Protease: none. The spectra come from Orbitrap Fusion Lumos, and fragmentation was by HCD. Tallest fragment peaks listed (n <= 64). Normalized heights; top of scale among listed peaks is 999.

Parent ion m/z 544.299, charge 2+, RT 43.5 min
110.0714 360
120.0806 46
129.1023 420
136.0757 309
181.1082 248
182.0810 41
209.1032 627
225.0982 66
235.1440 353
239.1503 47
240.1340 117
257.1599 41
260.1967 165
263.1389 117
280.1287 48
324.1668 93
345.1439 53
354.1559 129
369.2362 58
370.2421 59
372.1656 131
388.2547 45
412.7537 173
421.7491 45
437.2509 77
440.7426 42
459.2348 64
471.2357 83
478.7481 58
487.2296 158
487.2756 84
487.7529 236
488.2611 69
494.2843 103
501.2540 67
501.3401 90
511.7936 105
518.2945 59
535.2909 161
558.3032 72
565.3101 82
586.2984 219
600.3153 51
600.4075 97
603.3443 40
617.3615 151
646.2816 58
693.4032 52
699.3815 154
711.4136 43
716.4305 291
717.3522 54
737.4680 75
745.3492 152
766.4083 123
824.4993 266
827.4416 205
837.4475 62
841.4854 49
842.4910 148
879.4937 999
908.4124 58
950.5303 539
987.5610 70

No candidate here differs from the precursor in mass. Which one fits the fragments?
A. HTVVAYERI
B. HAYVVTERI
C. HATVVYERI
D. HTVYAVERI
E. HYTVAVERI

Answer B: HAYVVTERI. Series b and y, matched ions: 3 for A, 9 for B, 4 for C, 3 for D and 3 for E.

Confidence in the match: confident, 99%
What each peak is: 110.0714: immonium H, 136.0757: immonium Y, 181.1082: a2, 209.1032: b2, 354.1559: b3-H2O, 372.1656: b3, 471.2357: b4, 478.7481: b8(2+), 518.2945: y4, 535.2909: parent-H2O(2+), 617.3615: y5, 716.4305: y6, 879.4937: y7, 950.5303: y8
Looks chimeric with: VYSHVIQKL (2+), giving 260.1967: y2, 263.1389: b2, 388.2547: y3, 487.2296: b4, 501.3401: y4, 586.2984: b5, 600.4075: y5, 699.3815: b6, 737.4680: y6, 824.4993: y7, 827.4416: b7, 987.5610: y8